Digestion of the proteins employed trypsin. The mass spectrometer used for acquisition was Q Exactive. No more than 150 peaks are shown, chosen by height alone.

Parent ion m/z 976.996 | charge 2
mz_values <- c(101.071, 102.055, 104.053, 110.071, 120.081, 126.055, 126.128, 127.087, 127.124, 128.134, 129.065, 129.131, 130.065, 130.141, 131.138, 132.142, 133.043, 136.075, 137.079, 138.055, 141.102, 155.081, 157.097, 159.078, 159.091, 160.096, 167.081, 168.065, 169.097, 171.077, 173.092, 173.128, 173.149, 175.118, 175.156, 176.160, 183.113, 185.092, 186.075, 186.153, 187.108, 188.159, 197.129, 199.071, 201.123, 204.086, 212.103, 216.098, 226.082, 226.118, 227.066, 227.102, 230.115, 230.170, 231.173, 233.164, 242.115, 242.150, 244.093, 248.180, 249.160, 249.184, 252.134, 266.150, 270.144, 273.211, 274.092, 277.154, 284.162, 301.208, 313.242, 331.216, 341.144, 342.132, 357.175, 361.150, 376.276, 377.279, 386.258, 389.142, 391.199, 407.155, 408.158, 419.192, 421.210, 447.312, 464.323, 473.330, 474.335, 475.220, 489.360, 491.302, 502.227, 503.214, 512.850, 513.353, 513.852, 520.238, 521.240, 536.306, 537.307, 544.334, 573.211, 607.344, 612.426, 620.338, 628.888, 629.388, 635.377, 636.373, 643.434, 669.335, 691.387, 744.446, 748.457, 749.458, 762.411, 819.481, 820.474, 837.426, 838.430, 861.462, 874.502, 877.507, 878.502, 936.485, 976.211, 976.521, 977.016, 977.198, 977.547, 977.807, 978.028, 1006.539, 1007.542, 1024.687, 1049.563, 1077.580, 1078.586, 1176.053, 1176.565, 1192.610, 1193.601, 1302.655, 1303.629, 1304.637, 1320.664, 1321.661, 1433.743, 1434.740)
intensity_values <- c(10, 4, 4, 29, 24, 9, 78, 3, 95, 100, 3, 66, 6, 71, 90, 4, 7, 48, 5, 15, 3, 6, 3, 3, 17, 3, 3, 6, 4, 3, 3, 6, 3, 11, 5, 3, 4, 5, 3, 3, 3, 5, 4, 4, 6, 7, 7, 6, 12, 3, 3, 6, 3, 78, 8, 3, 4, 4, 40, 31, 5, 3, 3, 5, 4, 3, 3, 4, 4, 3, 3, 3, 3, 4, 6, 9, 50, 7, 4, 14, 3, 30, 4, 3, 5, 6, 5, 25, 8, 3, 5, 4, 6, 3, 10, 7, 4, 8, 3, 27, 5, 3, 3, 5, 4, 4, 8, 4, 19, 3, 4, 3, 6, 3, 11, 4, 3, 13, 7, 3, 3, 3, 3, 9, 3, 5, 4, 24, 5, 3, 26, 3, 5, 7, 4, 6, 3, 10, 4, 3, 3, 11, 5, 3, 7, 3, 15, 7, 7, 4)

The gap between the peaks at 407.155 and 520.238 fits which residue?
The observed gap, 113.083, agrees with the residue mass of leucine or isoleucine (L/I), 113.084.

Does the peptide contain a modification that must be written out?
Yes (carbamidomethylation on C13 and a TMT 6/10/11-plex tag on K14).

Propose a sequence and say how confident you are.
ENYLIQDAEEIVC(cam)K(tmt)
Assignment confidence: very strong, 99%

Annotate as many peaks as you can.
101.071 [immonium Q] | 102.055 [a1] | 126.128 [reporter] | 127.124 [reporter] | 128.134 [reporter] | 129.131 [reporter] | 130.141 [reporter] | 131.138 [reporter] | 132.142 [reporter 13C] | 133.043 [immonium C(cam)] | 136.075 [immonium Y] | 137.079 [immonium Y 13C] | 216.098 [a2] | 226.082 [b2-H2O] | 227.066 [b2-NH3] | 230.170 [cleaved tag] | 231.173 [cleaved tag 13C] | 244.093 [b2] | 357.175 [internal IQD] | 376.276 [y1] | 377.279 [y1 13C] | 389.142 [b3-H2O] | 391.199 [internal NYL] | 407.155 [b3] | 408.158 [b3 13C] | 502.227 [b4-H2O] | 503.214 [b4-NH3] | 520.238 [b4] | 521.240 [b4 13C] | 536.306 [y2] | 537.307 [y2 13C] | 635.377 [y3] | 748.457 [y4] | 749.458 [y4 13C] | 877.507 [y5] | 1006.539 [y6] | 1007.542 [y6 13C] | 1077.580 [y7] | 1078.586 [y7 13C] | 1192.610 [y8] | 1302.655 [y9-H2O] | 1303.629 [y9-NH3] | 1304.637 [y9-NH3 13C] | 1320.664 [y9] | 1321.661 [y9 13C] | 1433.743 [y10] | 1434.740 [y10 13C]